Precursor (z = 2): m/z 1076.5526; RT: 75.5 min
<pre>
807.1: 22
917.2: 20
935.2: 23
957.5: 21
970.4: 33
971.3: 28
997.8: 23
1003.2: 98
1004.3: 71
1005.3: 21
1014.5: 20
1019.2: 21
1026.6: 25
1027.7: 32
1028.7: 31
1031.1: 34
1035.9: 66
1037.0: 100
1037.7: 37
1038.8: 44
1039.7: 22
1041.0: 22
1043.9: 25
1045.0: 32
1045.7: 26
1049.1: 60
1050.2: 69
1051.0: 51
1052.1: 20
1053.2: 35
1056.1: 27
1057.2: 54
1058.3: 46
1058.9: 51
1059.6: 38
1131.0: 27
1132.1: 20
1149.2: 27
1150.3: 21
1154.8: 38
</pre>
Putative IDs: no confident match
Neutral mass: 2151.091 Da

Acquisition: The proteins had been digested by trypsin. Ions fragmented via CID. Fragment m/z values are accurate only to about 0.5.